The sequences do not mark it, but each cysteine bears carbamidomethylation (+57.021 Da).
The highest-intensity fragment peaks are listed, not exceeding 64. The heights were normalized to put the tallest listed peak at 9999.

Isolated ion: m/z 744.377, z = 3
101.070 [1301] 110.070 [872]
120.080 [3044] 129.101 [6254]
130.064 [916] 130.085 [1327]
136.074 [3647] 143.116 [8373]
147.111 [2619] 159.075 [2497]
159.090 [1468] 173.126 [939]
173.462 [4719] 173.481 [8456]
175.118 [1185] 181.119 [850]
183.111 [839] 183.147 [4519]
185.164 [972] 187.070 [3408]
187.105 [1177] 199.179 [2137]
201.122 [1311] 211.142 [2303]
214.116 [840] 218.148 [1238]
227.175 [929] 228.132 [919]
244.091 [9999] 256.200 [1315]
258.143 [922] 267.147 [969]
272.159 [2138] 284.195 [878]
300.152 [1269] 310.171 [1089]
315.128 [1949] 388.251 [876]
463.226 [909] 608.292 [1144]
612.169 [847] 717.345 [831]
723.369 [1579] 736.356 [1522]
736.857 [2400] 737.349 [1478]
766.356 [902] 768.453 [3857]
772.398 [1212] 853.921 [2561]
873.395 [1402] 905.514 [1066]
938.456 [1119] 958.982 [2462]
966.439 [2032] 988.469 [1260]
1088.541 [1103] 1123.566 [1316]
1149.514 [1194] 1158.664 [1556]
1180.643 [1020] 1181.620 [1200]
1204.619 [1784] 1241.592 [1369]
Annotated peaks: imm. Q at 101.070, imm. H at 110.070, imm. F at 120.080, y1-18 at 129.101, y1-17 at 130.085, imm. Y at 136.074, y1 at 147.111, a2 at 159.075, b2 at 187.070, b3 at 244.091, y2-17 at 258.143, b4 at 315.128, y3 at 388.251, int(PIYAYE) at 737.349, y7 at 768.453, y13^2+ at 772.398, y14^2+ at 853.921, y8 at 905.514, y16^2+ at 958.982, y10 at 1180.643
Interpretation: DAGAPIYAYEFQHPPSVLQK (99%)
PTMs: none; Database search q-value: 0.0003; From protein: Fatty acyl-hydrolase medium chain-like isoform X4 (ROHU_025185, A0A498MTB8); Measured neutral mass: 2230.109 Da

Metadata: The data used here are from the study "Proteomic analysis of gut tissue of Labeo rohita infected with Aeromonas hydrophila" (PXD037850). The sample was obtained from Labeo rohita. Conditions of this sample: material: intestine tissue; treatment: vehicle (PBS injection); time: 48 hours post infection. Enzyme used for proteolysis: trypsin. Instrument and fragmentation method: Orbitrap Fusion, HCD.